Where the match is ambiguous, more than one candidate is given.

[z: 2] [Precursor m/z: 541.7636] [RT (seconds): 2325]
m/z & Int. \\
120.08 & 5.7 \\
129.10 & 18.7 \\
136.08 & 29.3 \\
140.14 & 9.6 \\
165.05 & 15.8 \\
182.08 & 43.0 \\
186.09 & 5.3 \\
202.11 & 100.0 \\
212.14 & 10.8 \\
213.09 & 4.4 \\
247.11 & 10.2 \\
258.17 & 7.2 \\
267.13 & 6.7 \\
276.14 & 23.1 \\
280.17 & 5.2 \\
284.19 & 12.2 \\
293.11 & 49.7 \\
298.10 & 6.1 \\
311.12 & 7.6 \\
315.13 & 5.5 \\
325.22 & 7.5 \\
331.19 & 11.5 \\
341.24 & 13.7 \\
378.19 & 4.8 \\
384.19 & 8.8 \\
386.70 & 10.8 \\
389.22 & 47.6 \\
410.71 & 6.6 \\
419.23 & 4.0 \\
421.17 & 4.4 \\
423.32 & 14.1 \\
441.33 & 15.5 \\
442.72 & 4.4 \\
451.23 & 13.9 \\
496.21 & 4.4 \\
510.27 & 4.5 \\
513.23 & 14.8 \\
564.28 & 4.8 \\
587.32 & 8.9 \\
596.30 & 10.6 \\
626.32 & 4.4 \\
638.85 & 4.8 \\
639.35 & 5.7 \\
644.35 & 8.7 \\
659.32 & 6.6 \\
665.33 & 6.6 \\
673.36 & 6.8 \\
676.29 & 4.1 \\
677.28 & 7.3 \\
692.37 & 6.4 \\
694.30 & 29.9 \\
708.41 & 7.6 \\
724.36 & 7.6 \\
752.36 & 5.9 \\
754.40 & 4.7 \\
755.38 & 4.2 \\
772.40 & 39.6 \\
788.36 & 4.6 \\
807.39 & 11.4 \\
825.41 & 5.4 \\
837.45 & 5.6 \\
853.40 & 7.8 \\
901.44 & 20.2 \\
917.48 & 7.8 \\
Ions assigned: 293.11 = y2-H2O, 389.22 = b3, 182.08 = y1, 772.40 = b7, 694.30 = y6, 136.08 = Imm-Y, 276.14 = b2, 901.44 = b8, 513.23 = int PTGQE, 451.23 = b8++, 807.39 = y7, 386.70 = b7++, 212.14 = b2-CH4SO, 587.32 = b5, 384.19 = int PTGQ, 644.35 = b6, 917.48 = y8-H2O, 311.12 = y2, 708.41 = b7-CH4SO, 325.22 = b3-CH4SO, 677.28 = y6-NH3, 837.45 = b8-CH4SO, 315.13 = int GQE, 186.09 = int GQ, 378.19 = b7-NH3++, 754.40 = b7-H2O, 496.21 = y4, 442.72 = b8-NH3++, 421.17 = y3-H2O, 676.29 = y6-H2O
Peptide: M[Oxidation]KIPTGQEY
Estimated confidence: almost certain, 99%
Could also be: none in contention
Modified residues: oxidation on M1; Formula: C47H75N11O16S; Intensity explained: 55%; Backbone bonds with an ion: 6 of 8; Source protein: Calcium/calmodulin-dependent protein kinase type II subunit delta (CAMK2D, Q13557); Position in protein: 32-40; Taxon: Homo sapiens; Order not shown by the fragments: M1-K2, P4-T5

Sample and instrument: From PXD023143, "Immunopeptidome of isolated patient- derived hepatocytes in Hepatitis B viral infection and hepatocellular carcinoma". The biological source of the sample is Homo sapiens. Recorded for this sample: extract: HLA-I bound peptides (immunoprecipitation). The samples were not digested with a protease. Tandem mass spectra were obtained on Orbitrap Fusion Lumos by means of HCD fragmentation.